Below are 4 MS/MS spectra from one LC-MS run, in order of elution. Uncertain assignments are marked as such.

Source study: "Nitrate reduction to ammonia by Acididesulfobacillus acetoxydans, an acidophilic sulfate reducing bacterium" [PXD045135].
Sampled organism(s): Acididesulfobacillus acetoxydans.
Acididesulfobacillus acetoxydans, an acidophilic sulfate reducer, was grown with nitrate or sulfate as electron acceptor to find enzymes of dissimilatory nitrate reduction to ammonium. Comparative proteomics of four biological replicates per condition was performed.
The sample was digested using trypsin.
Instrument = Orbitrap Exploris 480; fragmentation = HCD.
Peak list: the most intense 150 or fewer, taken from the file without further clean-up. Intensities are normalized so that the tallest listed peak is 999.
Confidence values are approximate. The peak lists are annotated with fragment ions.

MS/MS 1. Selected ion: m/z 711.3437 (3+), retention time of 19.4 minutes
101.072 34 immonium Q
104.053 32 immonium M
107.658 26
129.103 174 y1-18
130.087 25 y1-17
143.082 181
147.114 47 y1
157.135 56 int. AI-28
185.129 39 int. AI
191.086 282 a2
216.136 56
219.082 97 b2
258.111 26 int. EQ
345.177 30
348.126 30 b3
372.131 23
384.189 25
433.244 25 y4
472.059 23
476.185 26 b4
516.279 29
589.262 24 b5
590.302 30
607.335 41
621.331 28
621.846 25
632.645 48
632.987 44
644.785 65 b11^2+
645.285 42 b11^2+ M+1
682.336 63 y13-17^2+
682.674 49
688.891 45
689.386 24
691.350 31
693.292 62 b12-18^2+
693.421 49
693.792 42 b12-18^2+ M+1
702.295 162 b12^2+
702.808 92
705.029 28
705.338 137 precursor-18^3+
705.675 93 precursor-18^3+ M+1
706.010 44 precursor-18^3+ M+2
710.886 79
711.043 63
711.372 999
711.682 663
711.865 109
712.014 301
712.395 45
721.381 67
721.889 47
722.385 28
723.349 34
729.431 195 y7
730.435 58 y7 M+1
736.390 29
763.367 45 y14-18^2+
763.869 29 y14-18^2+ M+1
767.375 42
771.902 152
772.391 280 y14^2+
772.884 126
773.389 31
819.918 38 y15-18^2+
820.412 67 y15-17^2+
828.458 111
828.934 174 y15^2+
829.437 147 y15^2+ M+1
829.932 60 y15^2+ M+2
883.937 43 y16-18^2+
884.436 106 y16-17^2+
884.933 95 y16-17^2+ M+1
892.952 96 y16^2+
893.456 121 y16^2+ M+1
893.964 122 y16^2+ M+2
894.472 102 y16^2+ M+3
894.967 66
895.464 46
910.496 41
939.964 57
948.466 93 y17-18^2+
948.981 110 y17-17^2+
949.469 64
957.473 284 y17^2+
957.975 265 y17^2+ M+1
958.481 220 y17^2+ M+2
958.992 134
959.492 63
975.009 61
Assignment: SMEQIYEGAIKDPAKQGTK and a potassium ion in place of a proton (+37.956 Da), position not fixed by the fragments
Conf.: 40%

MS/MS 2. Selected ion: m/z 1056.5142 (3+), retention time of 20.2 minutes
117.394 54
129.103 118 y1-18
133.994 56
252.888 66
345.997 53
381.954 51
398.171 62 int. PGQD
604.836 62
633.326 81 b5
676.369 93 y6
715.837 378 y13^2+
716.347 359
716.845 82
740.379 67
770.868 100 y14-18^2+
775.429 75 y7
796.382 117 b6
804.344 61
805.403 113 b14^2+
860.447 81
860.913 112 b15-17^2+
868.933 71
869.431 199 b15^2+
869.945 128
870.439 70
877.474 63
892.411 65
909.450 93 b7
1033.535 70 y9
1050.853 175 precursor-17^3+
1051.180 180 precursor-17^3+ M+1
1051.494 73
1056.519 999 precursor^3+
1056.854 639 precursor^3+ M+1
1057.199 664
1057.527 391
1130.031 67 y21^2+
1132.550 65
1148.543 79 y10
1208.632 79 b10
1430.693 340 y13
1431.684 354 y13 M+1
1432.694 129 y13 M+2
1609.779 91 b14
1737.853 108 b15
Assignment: YGKFHYLGQ(+0.98)LSGQEQPGQDEEVSQDKAK
Conf.: 55%
Also possible: YGKFHYLGQLSGQEQPGQDEEVSQDKAK isolated at M+1, 10%; YGKFHYLGQLSGQ(+0.98)EQPGQDEEVSQDKAK, 10%; YGKFHYLGQLSGQEQ(+0.98)PGQDEEVSQDKAK, 5%

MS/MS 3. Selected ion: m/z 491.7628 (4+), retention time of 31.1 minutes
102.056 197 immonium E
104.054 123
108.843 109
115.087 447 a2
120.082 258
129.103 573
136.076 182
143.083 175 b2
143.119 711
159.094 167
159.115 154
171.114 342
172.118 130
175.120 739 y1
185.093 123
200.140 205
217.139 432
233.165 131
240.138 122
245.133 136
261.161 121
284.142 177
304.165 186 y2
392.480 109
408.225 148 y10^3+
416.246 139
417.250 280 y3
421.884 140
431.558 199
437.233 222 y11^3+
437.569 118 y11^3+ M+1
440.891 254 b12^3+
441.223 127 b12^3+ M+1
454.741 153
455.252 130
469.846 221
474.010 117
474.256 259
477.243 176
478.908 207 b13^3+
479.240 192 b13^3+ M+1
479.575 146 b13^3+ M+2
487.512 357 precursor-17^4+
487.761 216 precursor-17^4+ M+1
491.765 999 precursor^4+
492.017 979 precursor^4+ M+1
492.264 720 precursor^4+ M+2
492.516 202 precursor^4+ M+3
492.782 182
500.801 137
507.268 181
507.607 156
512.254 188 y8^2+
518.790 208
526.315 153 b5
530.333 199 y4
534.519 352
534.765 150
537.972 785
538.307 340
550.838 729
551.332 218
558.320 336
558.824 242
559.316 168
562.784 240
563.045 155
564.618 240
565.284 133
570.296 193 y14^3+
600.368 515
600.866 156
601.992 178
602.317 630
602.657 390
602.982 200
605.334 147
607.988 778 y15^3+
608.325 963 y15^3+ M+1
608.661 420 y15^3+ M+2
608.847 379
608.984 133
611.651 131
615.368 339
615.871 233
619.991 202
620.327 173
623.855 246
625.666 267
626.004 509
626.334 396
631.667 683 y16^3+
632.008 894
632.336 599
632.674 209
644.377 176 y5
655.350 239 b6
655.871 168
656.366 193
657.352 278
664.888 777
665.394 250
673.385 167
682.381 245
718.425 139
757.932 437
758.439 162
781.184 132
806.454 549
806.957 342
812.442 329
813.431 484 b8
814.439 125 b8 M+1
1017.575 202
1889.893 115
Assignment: AAIRNESAKDLLNLLER with a calcium ion in place of two protons (+37.947 Da) (unlocalised)
Conf.: 90%

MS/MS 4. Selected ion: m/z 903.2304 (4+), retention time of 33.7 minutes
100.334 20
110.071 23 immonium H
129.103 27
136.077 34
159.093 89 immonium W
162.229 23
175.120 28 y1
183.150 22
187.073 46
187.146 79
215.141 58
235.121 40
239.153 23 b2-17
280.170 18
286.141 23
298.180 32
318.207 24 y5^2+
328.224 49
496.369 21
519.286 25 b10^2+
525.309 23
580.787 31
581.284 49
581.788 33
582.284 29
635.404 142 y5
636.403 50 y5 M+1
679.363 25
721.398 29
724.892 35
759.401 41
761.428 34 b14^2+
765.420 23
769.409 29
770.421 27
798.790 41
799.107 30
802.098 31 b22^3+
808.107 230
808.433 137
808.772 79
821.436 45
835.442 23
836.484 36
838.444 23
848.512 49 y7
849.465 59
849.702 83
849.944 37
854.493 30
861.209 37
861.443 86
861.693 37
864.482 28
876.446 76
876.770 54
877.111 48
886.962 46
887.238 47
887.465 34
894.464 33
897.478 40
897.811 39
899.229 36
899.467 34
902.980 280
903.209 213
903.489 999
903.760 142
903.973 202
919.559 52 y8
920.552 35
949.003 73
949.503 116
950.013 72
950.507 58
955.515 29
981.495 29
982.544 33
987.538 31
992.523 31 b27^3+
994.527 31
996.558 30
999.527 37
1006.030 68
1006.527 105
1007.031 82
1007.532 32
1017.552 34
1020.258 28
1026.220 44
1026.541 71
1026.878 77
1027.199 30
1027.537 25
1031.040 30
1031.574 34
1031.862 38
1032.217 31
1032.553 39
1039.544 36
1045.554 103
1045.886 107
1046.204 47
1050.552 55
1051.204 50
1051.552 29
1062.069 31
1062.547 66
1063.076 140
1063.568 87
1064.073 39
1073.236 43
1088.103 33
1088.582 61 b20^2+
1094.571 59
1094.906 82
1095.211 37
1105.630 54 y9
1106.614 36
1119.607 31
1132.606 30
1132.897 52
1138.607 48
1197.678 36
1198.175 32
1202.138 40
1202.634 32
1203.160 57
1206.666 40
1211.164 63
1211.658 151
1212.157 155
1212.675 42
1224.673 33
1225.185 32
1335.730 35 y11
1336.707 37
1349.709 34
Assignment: VRPPFPAQSGLWGKPTN(+0.98)INNVETWANVPHILR
Conf.: 35%
Also possible: VRPPFPAQSGLWGKPTNIN(+0.98)NVETWANVPHILR, 25%; VRPPFPAQSGLWGKPTNINN(+0.98)VETWANVPHILR, 20%; VRPPFPAQSGLWGKPTNINNVETWANVPHILR isolated at M+1, 5%